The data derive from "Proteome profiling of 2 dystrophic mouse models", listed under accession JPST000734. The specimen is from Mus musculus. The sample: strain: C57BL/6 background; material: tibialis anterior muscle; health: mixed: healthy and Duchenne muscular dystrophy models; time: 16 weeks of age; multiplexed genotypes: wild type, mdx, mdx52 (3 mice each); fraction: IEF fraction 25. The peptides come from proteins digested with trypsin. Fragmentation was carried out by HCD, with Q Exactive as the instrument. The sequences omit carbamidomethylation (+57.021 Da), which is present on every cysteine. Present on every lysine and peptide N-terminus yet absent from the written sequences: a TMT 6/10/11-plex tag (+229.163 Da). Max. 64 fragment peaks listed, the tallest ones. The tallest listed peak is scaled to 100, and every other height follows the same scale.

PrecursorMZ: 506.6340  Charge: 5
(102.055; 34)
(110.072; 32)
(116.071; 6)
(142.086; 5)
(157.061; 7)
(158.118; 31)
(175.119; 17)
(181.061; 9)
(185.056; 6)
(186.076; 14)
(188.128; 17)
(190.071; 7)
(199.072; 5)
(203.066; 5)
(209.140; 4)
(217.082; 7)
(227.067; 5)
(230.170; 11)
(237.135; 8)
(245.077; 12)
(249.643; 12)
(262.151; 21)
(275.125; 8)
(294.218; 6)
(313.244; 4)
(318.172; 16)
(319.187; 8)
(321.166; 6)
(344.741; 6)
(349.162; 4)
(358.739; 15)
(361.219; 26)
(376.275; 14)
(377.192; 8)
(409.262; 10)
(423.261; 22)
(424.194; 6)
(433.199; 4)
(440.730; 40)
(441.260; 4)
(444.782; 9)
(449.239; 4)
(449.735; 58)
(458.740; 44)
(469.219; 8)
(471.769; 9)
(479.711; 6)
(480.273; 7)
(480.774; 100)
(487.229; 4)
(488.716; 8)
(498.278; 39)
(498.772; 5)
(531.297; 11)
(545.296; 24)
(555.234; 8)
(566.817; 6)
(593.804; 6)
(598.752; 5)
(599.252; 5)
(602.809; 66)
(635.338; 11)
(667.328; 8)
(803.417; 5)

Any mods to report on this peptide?
No, there is none to report.

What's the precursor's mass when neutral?
First m/z − 1.00728, then × 5: 2528.134 Da.

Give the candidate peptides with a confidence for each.
#1 KEEDEDESDEDDHHVSR 99%

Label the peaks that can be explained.
480.774: b4^2, 602.809: b6^2, 498.278: y4, 102.055: Imm-E, 110.072: Imm-H, 361.219: y3, 545.296: b5^2, 423.261: b3^2, 262.151: y2, 175.119: y1, 318.172: y5^2, 358.739: b2^2, 245.077: int(ED), 249.643: y4^2, 635.338: y5, 230.170: tag ion, 471.769: b4-H2O^2, 667.328: b7^2, 488.716: y8-H2O^2, 237.135: int(HV), 275.125: int(HH), 555.234: y9^2, 217.082: int(ES), 593.804: b6-H2O^2, 185.056: int(SD-H2O), 294.218: b1^2, 424.194: y7-H2O^2, 599.252: y10^2 M+1, 227.067: int(ED-H2O), 199.072: int(ES-H2O), 598.752: y10^2, 203.066: int(SD), 209.140: int(HV-CO), 433.199: y7^2

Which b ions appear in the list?
b1, b2, b3, b4, b5, b6 and b7.

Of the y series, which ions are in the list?
y1, y2, y3, y4, y5, y7, y9 and y10.

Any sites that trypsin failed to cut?
missed=1; after K1.

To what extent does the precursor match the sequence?
Compared with the calculated m/z (506.6334), the error amounts to +1.2 ppm.